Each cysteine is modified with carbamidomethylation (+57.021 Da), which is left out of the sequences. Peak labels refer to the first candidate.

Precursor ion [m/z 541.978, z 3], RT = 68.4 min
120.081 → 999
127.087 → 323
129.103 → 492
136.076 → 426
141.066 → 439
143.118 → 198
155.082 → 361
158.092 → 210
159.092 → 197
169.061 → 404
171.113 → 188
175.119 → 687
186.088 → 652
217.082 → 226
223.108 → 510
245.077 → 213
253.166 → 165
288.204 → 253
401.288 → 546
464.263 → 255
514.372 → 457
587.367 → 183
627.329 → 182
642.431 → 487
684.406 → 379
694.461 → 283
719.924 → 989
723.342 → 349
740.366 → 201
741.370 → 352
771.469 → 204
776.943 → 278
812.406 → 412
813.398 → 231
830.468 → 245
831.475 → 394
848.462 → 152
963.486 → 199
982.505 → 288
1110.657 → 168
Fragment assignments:
y(1): 175.119
y(2): 288.204
y(3): 401.288
y(4): 514.372
y(5): 642.431
y(6): 771.469
y(9): 1110.657
y(11)++: 684.406
y(12)++: 719.924
y(13)++: 776.943
b(2): 186.088
b(7): 740.366
b(9): 982.505
b(2)-NH3: 169.061
b(7)-NH3: 723.342
a(2): 158.092
Top candidate: ANATRPEIEQILIR
ID confidence: 99%
PTMs: none; Chemical formula: C70H122N22O22; Theoretical neutral mass: 1622.9104 Da; Intensity explained: 46%; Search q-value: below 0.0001; Protein: Glutamate synthase [NADPH] large chain (Pden_0488, A1AZA6)

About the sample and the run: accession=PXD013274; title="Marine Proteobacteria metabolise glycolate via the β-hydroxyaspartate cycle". The origin of the sample is Paracoccus denitrificans PD1222. The proteins were cleaved with trypsin. For these measurements the instrument was Q Exactive.